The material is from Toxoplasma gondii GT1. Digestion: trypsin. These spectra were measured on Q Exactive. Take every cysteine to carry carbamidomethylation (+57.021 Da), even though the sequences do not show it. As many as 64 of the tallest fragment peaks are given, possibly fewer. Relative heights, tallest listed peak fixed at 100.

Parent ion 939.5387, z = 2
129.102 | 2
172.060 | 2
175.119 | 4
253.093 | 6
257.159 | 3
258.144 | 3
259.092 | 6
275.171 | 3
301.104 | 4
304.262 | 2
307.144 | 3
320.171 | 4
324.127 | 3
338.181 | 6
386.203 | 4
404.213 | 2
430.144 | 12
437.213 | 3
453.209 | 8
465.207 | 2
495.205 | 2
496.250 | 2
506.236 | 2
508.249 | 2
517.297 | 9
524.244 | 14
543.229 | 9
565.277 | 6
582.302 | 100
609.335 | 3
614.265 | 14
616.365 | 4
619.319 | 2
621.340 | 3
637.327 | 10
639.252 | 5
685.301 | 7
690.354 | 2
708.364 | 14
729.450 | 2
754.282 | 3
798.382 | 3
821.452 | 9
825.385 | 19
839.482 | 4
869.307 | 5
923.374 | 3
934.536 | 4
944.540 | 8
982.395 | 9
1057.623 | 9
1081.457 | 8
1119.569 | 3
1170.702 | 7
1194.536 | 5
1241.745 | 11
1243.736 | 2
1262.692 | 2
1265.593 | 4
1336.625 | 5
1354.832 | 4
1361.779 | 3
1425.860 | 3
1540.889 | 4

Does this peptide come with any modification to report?
No modification to report.

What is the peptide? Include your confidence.
SLHDALAILSQLVLEQK
Estimated probability: 0.99

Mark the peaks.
[(129.102, "y1-H2O"), (257.159, "y2-H2O"), (258.144, "y2-NH3"), (275.171, "y2"), (320.171, "b3-H2O"), (324.127, "HDA internal"), (338.181, "b3"), (386.203, "y3-H2O"), (404.213, "y3"), (437.213, "LHDA internal"), (453.209, "b4"), (496.250, "a5"), (506.236, "b5-H2O"), (517.297, "y4"), (524.244, "b5"), (609.335, "a6"), (616.365, "y5"), (619.319, "b6-H2O"), (637.327, "b6"), (690.354, "b7-H2O"), (708.364, "b7"), (729.450, "y6"), (821.452, "b8"), (839.482, "y15++"), (934.536, "b9"), (944.540, "y8"), (1057.623, "y9"), (1170.702, "y10"), (1241.745, "y11"), (1262.692, "b12"), (1354.832, "y12"), (1361.779, "b13"), (1425.860, "y13"), (1540.889, "y14")]

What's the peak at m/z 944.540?
m/z 944.540 represents y8, namely the last 8 residues (SQLVLEQK), charge 1+.

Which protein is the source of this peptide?
CCT-beta (TGGT1_243710, S7UFS3), residues 392 to 408.

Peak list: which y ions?
y2, y3, y4, y5, y6, y8, y9, y10, y11, y12, y13, y14 and y15.